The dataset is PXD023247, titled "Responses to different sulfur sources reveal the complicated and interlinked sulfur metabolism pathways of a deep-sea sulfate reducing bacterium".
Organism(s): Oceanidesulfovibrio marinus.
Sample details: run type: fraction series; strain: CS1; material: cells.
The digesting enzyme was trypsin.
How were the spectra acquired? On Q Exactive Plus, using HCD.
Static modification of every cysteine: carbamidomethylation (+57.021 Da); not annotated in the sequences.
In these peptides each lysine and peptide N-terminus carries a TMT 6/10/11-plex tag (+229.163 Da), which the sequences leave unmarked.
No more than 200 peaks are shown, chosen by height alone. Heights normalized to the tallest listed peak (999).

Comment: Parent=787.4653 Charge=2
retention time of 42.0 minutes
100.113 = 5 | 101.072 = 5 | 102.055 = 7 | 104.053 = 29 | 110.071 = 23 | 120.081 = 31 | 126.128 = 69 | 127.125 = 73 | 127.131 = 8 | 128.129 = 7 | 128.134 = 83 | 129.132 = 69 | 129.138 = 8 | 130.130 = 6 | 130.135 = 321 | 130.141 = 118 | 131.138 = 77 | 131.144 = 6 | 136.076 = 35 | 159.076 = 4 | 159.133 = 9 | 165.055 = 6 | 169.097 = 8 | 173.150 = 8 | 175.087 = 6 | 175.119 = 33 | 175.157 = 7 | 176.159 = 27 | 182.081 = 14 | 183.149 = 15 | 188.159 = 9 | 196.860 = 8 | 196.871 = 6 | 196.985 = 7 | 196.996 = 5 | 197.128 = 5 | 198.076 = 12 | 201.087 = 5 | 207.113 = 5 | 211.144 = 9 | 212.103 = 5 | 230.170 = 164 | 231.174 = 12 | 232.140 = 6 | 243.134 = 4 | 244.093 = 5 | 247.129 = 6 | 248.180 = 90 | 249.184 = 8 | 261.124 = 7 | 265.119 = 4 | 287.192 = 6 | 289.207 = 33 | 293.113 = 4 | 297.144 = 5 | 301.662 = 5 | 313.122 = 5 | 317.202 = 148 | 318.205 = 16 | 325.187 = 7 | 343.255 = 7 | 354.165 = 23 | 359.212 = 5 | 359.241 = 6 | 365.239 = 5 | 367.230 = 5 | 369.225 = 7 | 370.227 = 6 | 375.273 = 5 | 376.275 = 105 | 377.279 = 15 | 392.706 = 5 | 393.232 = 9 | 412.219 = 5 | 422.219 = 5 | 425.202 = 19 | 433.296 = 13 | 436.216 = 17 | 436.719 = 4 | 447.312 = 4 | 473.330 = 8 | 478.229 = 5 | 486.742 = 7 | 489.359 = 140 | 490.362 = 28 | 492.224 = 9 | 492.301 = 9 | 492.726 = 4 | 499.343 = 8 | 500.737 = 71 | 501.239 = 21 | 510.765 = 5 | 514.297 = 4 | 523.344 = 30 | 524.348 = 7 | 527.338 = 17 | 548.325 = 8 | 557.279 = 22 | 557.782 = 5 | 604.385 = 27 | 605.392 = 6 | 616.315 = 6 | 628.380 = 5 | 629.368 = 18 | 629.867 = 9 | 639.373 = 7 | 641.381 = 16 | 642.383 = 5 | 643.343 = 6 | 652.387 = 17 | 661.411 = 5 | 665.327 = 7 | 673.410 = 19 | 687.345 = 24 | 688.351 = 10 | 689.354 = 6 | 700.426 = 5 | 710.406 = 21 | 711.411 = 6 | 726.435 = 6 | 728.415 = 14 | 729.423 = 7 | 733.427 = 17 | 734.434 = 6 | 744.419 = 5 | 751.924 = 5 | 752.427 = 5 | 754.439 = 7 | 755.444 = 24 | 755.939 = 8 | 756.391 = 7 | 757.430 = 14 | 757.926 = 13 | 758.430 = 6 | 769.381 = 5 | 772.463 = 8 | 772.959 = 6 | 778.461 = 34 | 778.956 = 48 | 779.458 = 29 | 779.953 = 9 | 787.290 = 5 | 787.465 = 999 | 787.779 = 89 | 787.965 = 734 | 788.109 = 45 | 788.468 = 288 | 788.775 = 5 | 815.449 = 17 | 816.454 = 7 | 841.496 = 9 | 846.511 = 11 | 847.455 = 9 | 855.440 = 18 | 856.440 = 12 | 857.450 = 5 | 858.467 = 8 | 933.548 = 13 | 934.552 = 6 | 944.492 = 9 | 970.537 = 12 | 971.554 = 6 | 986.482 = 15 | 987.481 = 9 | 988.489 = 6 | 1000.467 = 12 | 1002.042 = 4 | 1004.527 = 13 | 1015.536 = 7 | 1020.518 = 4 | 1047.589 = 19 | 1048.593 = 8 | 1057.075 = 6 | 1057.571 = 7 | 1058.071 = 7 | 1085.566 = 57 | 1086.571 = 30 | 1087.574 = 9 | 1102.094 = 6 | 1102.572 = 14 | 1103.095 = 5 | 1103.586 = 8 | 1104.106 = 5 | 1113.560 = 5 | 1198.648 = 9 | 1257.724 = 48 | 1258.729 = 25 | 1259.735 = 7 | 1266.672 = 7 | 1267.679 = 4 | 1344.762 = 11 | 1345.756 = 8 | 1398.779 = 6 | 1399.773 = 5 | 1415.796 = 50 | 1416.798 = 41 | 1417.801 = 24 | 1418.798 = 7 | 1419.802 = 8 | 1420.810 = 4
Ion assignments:
| m/z | ion |
|---|---|
| 376.275 | y1 |
| 489.359 | y2 |
| 604.385 | y3 |
| 733.427 | y4 |
| 846.511 | y5 |
| 933.548 | y6 |
| 1047.589 | y7 |
| 1257.724 | y9 |
| 629.368 | y9^2 |
| 317.202 | b1 |
| 527.338 | b3 |
| 641.381 | b4 |
| 728.415 | b5 |
| 841.496 | b6 |
| 970.537 | b7 |
| 1085.566 | b8 |
| 1198.648 | b9 |
| 710.406 | b5-H2O |
| 289.207 | a1 |
| 499.343 | a3 |
| 1057.571 | a8 |
| 778.461 | precursor-H2O^2 |
| 778.956 | precursor-NH3^2 |
| 787.465 | precursor^2 |
| 325.187 | PIN internal |
| 412.219 | PINS internal |
| 102.055 | imm. E |
| 230.170 | intact tag |
| 126.128 | reporter |
| 127.125 | reporter |
| 127.131 | reporter |
| 128.129 | reporter |
| 128.134 | reporter |
| 129.132 | reporter |
| 129.138 | reporter |
| 130.130 | reporter |
| 130.135 | reporter |
| 130.141 | reporter |
| 131.138 | reporter |
| 131.144 | reporter |
| 231.174 | intact tag M+1 |
| 318.205 | b1 M+1 |
| 377.279 | y1 M+1 |
| 490.362 | y2 M+1 |
| 605.392 | y3 M+1 |
| 629.867 | y9^2 M+1 |
| 642.383 | b4 M+1 |
| 711.411 | b5-H2O M+1 |
| 729.423 | b5 M+1 |
| 734.434 | y4 M+1 |
| 779.458 | precursor-NH3^2 M+1 |
| 779.953 | precursor-NH3^2 M+2 |
| 787.965 | precursor^2 M+1 |
| 788.468 | precursor^2 M+2 |
| 934.552 | y6 M+1 |
| 1048.593 | y7 M+1 |
| 1086.571 | b8 M+1 |
| 1087.574 | b8 M+2 |
| 1258.729 | y9 M+1 |
| 1259.735 | y9 M+2 |
Proposed peptide: SPINSLEDLK
Posterior probability: 99%
Modified residues: only the fixed ones
Matched intensity: 72%
Backbone bonds with an ion: 8 of 9
From protein: C4-dicarboxylate ABC transporter (DQK91_17960, A0A6P1ZCY8)
Residues: 166-175
Order not shown by the fragments: P2-I3